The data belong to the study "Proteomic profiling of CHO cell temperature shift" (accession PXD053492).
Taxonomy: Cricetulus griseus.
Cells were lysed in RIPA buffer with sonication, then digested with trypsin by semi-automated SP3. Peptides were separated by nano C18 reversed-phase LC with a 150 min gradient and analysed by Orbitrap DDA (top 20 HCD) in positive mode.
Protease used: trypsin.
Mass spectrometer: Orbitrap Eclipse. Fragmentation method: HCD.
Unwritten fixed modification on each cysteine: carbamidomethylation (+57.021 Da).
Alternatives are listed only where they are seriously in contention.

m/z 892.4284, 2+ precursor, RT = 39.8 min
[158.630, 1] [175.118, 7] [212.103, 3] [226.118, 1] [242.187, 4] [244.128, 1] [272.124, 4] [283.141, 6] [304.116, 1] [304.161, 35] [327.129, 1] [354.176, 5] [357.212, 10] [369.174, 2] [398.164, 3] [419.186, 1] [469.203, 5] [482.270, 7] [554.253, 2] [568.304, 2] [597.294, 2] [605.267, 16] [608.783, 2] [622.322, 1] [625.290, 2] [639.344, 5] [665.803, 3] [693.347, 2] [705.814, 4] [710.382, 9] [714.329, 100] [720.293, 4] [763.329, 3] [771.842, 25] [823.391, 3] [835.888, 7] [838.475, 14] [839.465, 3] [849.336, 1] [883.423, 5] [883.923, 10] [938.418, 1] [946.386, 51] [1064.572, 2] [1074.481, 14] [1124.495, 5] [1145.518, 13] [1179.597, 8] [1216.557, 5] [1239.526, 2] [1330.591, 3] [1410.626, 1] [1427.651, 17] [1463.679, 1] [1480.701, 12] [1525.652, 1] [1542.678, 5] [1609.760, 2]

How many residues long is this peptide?
Peptide length = 15 residues.

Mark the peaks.
y(1) +R = 175.118 | y(2) +E = 304.161 | y(3) +D = 419.186 | y(4) +W = 605.267 | y(5) +D = 720.293 | y(6) +E = 849.336 | y(7) +P = 946.386 | y(8) +K = 1074.481 | y(9) +A = 1145.518 | y(10) +A = 1216.557 | y(10)^2+ = 608.783 | y(11) +N = 1330.591 | y(11)^2+ = 665.803 | y(12) +P = 1427.651 | y(12)^2+ = 714.329 | y(13) +D = 1542.678 | y(13)^2+ = 771.842 | y(14)^2+ +K = 835.888 | b(2) +IK = 242.187 | b(3) +D = 357.212 | b(5) +PN = 568.304 | b(6) +A = 639.344 | b(7) +A = 710.382 | b(8) +K = 838.475 | b(10) +PE = 1064.572 | b(11) +D = 1179.597 | b(13) +WD = 1480.701 | y(12)-NH3 = 1410.626 | y(12)-NH3^2+ = 705.814 | y(13)-NH3 = 1525.652 | y(13)-NH3^2+ = 763.329 | b(6)-NH3 = 622.322 | b(13)-NH3 = 1463.679 | parent-H2O^2+ = 883.423 | parent-NH3^2+ = 883.923 | int(PN) = 212.103 | int(KD) = 244.128 | int(PNA) = 283.141 | int(DPN) = 327.129 | int(PNAA) = 354.176 | int(DPNA) = 398.164 | int(PNAAK) = 482.270

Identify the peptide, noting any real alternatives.
1) IKDPNAAKPEDWDER - very strong, 99%

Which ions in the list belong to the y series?
y1, y2, y3, y4, y5, y6, y7, y8, y9, y10, y11, y12, y13 and y14.